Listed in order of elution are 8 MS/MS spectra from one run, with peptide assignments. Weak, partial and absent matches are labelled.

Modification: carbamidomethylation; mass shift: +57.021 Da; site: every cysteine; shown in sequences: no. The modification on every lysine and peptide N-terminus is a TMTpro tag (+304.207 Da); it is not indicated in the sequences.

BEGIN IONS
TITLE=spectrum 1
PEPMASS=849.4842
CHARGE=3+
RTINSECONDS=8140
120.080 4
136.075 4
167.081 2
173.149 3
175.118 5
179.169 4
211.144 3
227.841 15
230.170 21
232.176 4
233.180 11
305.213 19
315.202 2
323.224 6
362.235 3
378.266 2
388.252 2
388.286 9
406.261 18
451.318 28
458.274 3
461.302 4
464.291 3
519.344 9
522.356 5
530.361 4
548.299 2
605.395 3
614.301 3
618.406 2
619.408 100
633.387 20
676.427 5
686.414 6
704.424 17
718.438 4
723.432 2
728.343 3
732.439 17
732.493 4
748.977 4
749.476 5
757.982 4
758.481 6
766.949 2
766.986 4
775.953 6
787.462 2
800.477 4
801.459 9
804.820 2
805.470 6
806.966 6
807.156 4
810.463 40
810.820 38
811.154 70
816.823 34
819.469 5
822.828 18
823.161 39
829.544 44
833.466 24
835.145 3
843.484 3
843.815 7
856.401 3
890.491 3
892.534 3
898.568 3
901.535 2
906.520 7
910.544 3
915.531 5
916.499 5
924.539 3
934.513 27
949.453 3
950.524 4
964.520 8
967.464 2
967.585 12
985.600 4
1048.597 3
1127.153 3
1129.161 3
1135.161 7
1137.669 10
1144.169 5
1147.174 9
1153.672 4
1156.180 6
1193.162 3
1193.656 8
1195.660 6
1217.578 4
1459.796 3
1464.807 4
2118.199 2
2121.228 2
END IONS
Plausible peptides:
#1 TLNAETPKSS[Phospho]PLPAK [95%]
Identified fragments: 451.318 = y1 | 522.356 = y2 | 619.408 = y3 | 732.493 = y4 | 829.544 = y5 | 806.966 = y9++ | 406.261 = b1 | 519.344 = b2 | 633.387 = b3 | 704.424 = b4 | 833.466 = b5 | 934.513 = b6 | 732.439 = b8++ | 775.953 = b9++ | 964.520 = b12++ | 898.568 = y6-H3PO4 | 985.600 = y7-H3PO4 | 757.982 = y9-H3PO4++ | 686.414 = b4-H2O | 916.499 = b6-H2O | 723.432 = b8-H2O++ | 766.949 = b9-H2O++ | 810.463 = b10-H3PO4++ | 915.531 = b12-H3PO4++ | 378.266 = a1 | 605.395 = a3 | 676.427 = a4 | 805.470 = a5 | 906.520 = a6 | 816.823 = parent-H3PO4+++ | 843.484 = parent-H2O+++ | 211.144 = internal PL | 530.361 = internal PK | 718.438 = internal TPKS | 305.213 = cleaved tag | 758.481 = y9-H3PO4++ 13C | 843.815 = parent-H2O+++ 13C

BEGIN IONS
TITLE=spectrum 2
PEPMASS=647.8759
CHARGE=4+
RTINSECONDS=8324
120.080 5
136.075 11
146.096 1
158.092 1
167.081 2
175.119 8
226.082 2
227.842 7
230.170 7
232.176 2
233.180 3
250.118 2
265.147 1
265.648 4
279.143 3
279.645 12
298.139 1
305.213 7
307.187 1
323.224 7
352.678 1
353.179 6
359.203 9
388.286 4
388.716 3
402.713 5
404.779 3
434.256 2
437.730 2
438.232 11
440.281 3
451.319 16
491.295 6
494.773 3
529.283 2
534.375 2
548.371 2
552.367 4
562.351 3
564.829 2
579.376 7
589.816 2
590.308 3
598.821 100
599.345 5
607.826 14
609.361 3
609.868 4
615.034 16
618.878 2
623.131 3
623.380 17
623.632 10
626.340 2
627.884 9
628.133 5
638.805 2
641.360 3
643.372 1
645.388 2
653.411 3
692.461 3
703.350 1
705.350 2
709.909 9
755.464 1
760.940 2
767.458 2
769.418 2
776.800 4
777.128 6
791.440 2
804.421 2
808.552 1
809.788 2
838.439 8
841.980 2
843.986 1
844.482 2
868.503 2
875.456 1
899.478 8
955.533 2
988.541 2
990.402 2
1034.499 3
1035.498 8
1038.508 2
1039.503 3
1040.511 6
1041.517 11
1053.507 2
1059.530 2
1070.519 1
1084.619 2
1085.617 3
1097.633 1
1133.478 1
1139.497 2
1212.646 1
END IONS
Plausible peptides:
#1 AKPPSEAEYTDVLQK [90%]
Identified fragments: 451.319 = y1 | 579.376 = y2 | 692.461 = y3 | 808.552 = b2 | 404.779 = b2++ | 609.868 = b6++ | 645.388 = b7++ | 709.909 = b8++ | 791.440 = b9++ | 899.478 = b11++ | 562.351 = y2-NH3 | 643.372 = parent-H2O++++ | 136.075 = immonium Y | 305.213 = cleaved tag

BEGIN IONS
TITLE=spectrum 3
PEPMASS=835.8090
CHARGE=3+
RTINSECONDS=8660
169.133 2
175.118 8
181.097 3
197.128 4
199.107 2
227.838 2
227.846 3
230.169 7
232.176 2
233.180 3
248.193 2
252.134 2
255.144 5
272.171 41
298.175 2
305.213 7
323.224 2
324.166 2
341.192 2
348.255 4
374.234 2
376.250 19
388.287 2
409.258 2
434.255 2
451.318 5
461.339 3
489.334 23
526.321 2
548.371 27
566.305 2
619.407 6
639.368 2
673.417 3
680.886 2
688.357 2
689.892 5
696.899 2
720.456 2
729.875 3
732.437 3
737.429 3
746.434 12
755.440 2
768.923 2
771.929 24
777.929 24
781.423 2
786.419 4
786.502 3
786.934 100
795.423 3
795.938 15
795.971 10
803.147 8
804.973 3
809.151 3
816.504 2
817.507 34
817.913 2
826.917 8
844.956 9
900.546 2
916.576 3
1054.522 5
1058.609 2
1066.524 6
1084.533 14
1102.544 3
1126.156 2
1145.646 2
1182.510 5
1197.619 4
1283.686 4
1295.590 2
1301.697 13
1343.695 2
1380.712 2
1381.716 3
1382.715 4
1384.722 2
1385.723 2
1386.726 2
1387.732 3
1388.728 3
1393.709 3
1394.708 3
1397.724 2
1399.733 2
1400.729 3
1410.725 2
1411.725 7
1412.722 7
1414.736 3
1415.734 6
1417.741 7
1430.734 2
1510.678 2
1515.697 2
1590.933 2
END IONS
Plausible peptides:
#1 SSGKT[Phospho]PETLVPTAPK [50%]
#2 S[Phospho]SGKTPETLVPTAPK [40%]
#3 SS[Phospho]GKTPETLVPTAPK [10%]
Identified fragments for the first candidate: 451.318 = y1 | 548.371 = y2 | 619.407 = y3 | 720.456 = y4 | 817.507 = y5 | 409.258 = y5++ | 916.576 = y6 | 688.357 = b7++ | 795.423 = b9++ | 844.956 = b10++ | 526.321 = b5-H3PO4++ | 566.305 = b5-H2O++ | 639.368 = b7-H3PO4++ | 689.892 = b8-H3PO4++ | 729.875 = b8-H2O++ | 746.434 = b9-H3PO4++ | 786.419 = b9-H2O++ | 1590.933 = b10-H3PO4 | 795.971 = b10-H3PO4++ | 803.147 = parent-H3PO4+++ | 298.175 = internal VPT | 305.213 = cleaved tag

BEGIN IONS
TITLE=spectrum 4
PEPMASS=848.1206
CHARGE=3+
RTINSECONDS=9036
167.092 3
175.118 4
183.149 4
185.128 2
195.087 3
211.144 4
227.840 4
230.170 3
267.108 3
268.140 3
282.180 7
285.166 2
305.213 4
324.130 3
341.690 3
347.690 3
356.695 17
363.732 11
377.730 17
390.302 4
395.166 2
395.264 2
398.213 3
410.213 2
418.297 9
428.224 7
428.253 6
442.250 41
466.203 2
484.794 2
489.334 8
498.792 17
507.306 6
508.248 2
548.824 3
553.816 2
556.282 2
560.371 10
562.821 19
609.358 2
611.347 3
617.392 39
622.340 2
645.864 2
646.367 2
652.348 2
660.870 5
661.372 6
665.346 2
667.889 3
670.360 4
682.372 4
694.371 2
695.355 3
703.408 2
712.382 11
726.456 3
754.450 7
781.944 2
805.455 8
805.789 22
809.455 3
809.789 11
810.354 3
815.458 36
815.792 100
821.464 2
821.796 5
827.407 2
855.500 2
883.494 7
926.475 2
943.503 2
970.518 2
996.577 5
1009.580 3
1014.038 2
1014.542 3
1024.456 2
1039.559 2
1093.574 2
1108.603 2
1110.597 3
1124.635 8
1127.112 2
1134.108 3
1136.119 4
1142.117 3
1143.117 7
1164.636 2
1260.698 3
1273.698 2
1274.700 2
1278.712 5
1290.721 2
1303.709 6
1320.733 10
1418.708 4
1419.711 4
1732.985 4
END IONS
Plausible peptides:
#1 LAAGHELQPLAIVDQRPS[Phospho]SR [60%]
#2 LAAGHELQPLAIVDQRPSS[Phospho]R [35%]
Identified fragments for the first candidate: 175.118 = y1 | 810.354 = y6 | 1024.456 = y8 | 1418.708 = y12 | 418.297 = b1 | 489.334 = b2 | 560.371 = b3 | 617.392 = b4 | 754.450 = b5 | 377.730 = b5++ | 883.494 = b6 | 442.250 = b6++ | 996.577 = b7 | 498.792 = b7++ | 1124.635 = b8 | 562.821 = b8++ | 611.347 = b9++ | 667.889 = b10++ | 703.408 = b11++ | 1732.985 = b14 | 428.224 = y4-H3PO4 | 712.382 = y6-H3PO4 | 356.695 = y6-H3PO4++ | 827.407 = y7-H3PO4 | 926.475 = y8-H3PO4 | 1039.559 = y9-H3PO4 | 1110.597 = y10-H3PO4 | 1320.733 = y12-H3PO4 | 660.870 = y12-H3PO4++ | 1014.038 = y19-H3PO4++ | 553.816 = b8-H2O++ | 390.302 = a1 | 726.456 = a5 | 855.500 = a6 | 815.458 = parent-H3PO4+++ | 167.092 = internal GH-CO | 183.149 = internal PL-CO | 185.128 = internal LA | 195.087 = internal GH | 211.144 = internal PL | 267.108 = internal HE | 282.180 = internal PLA | 285.166 = internal QR | 324.130 = internal GHE | 395.166 = internal AGHE | 395.264 = internal PLAI | 508.248 = internal HELQ | 609.358 = internal PLAIVD | 305.213 = cleaved tag | 661.372 = y12-H3PO4++ 13C | 815.792 = parent-H3PO4+++ 13C | 1014.542 = y19-H3PO4++ 13C | 1419.711 = y12 13C

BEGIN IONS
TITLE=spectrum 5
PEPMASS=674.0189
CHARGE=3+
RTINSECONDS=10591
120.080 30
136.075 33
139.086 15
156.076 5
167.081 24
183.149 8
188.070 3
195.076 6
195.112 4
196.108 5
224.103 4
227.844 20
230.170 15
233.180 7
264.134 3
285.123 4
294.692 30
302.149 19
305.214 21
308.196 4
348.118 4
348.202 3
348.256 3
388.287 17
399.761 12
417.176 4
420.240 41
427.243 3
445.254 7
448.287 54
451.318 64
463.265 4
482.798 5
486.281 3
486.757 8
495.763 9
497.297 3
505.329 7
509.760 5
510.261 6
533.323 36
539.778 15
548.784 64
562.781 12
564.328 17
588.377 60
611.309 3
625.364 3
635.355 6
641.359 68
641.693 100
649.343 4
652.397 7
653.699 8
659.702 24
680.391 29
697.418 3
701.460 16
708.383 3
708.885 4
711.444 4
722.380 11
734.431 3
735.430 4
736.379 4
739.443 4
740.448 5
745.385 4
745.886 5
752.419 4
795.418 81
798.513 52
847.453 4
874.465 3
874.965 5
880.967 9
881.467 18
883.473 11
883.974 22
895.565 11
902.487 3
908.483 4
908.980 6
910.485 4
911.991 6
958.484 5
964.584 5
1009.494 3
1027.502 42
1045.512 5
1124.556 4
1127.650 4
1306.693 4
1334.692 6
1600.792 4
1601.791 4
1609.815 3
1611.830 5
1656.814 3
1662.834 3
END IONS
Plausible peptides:
#1 DLFDYS[Phospho]PPLHK [99%]
Identified fragments: 451.318 = y1 | 588.377 = y2 | 294.692 = y2++ | 701.460 = y3 | 798.513 = y4 | 399.761 = y4++ | 895.565 = y5 | 448.287 = y5++ | 1600.792 = y10 | 420.240 = b1 | 533.323 = b2 | 680.391 = b3 | 795.418 = b4 | 958.484 = b5 | 964.584 = y6-H3PO4 | 482.798 = y6-H3PO4++ | 1127.650 = y7-H3PO4 | 564.328 = y7-H3PO4++ | 1027.502 = b6-H3PO4 | 1124.556 = b7-H3PO4 | 1334.692 = b9-H3PO4 | 736.379 = b10-H3PO4++ | 505.329 = a2 | 652.397 = a3 | 641.359 = parent-H3PO4+++ | 195.112 = internal PP | 308.196 = internal PPL | 348.202 = internal PLH | 445.254 = internal PPLH | 120.080 = immonium F | 136.075 = immonium Y | 305.214 = cleaved tag | 641.693 = parent-H3PO4+++ 13C | 1601.791 = y10 13C

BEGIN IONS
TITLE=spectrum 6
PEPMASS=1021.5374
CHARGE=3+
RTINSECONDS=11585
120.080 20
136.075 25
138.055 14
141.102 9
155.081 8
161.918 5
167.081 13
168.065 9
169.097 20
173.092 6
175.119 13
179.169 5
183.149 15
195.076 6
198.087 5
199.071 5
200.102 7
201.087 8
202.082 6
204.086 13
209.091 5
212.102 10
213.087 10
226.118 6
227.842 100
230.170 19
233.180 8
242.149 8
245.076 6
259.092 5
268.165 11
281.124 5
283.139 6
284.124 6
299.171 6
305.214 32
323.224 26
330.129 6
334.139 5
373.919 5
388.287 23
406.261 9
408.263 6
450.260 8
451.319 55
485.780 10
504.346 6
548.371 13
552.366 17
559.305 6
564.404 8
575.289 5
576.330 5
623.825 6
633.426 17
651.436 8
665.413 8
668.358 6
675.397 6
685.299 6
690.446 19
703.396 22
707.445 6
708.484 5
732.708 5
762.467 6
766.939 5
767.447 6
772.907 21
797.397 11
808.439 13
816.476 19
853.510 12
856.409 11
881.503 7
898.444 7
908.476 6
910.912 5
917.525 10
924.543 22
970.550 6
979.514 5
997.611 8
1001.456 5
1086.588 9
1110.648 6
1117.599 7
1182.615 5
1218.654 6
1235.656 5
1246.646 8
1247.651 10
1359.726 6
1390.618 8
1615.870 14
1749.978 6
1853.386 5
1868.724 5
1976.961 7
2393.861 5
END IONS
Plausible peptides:
#1 TFDETVSTYVPLAQQVEDFHK [90%]
Identified fragments: 451.319 = y1 | 979.514 = y5 | 1615.870 = y11 | 808.439 = y11++ | 406.261 = b1 | 668.358 = b3 | 797.397 = b4 | 898.444 = b5 | 120.080 = immonium F | 136.075 = immonium Y | 305.214 = cleaved tag

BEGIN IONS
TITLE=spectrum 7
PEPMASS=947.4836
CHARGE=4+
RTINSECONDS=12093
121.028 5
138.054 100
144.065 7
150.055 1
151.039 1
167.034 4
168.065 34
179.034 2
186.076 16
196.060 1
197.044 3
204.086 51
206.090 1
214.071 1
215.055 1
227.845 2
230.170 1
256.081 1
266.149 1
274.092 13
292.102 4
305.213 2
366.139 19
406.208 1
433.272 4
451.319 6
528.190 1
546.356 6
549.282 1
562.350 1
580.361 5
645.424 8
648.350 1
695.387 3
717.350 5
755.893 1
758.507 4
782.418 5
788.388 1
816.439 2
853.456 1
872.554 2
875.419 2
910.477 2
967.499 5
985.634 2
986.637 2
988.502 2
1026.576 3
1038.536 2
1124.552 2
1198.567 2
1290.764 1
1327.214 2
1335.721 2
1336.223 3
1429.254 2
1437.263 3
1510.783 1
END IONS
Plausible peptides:
#1 DEVVS[Phospho]PLPSALQGPSGSLSAPPAASVISAPPSSSSR [90%]
Identified fragments: 717.350 = y7 | 788.388 = y8 | 875.419 = y9 | 988.502 = y10 | 1510.783 = y16 | 755.893 = y16++ | 549.282 = b2 | 648.350 = b3 | 1124.552 = b7 | 816.439 = b5-H3PO4 | 1026.576 = b7-H3PO4 | 305.213 = cleaved tag

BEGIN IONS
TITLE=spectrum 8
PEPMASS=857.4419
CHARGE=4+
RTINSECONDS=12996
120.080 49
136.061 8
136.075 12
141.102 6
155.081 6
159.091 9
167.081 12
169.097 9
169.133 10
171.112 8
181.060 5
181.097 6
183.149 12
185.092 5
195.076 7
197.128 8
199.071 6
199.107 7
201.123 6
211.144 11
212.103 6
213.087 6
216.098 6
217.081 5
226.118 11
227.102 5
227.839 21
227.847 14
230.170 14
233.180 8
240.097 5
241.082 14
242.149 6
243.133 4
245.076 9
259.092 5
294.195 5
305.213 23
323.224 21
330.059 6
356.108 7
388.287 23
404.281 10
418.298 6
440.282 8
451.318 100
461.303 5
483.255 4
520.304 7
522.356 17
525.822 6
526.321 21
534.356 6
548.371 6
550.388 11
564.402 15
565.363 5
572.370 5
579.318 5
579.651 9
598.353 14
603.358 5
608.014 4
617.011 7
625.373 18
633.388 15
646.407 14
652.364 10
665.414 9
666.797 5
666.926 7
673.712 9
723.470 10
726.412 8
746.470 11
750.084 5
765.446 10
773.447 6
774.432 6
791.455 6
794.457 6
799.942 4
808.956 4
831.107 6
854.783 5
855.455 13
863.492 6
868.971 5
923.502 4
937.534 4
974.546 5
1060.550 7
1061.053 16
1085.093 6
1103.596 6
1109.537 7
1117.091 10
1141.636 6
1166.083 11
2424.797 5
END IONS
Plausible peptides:
#1 VTM[Oxidation]ILQS[Phospho]PSFREELEGLIQEQM[Oxidation]K [75%]
#2 VTM[Oxidation]ILQSPS[Phospho]FREELEGLIQEQM[Oxidation]K [10%]
Identified fragments for the first candidate: 451.318 = y1 | 598.353 = y2 | 726.412 = y3 | 855.455 = y4 | 404.281 = b1 | 652.364 = b3 | 765.446 = b4 | 1109.537 = b16++ | 1166.083 = b17++ | 534.356 = y2-CH4SO | 791.455 = y4-CH4SO | 483.255 = y5-H2O++ | 1060.550 = b16-H3PO4++ | 1117.091 = b17-H3PO4++ | 120.080 = immonium F | 305.213 = cleaved tag | 1061.053 = b16-H3PO4++ 13C

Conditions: Sample source (organism): Homo sapiens. Sample conditions: method: TMTpro 18-plex, Orbitrap HCD MS2. Protein cleavage by trypsin. Dissociation method: HCD.